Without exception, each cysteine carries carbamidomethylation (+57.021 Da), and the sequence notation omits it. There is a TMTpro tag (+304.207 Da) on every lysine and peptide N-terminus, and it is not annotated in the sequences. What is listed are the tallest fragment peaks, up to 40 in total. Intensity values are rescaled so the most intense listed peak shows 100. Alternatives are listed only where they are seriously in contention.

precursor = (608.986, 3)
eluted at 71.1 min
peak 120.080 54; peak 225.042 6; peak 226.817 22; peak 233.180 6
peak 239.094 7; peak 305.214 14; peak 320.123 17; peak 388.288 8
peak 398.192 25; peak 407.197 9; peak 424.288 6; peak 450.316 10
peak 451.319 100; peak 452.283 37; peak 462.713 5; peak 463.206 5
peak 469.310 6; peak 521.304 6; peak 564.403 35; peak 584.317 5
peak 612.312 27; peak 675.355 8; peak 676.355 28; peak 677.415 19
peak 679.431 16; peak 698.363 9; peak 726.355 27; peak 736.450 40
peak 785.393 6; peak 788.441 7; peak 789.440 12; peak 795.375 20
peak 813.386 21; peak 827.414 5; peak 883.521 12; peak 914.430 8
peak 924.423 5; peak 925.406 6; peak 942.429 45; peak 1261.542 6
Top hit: FCNSEFGDLK (confident)
Modifications: only the fixed ones | Formula: C69[13C]14H127N15[15N]4O24S | Calculated monoisotopic mass: 1823.9373 Da
Identified fragments:
y1: 451.319
y2: 564.403
y3: 679.431
y4: 736.450
y5: 883.521
b1: 452.283
b2: 612.312
b3: 726.355
b4: 813.386
b5: 942.429
b8: 1261.542
b4-H2O: 795.375
b5-H2O: 924.423
b5-NH3: 925.406
a1: 424.288
a2: 584.317
a3: 698.363
a4: 785.393
a5: 914.430
FGD internal: 320.123
imm F: 120.080
tag ion: 305.214

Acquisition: Enzymatic digestion was performed using trypsin. Acquisition instrument: Orbitrap Fusion Lumos.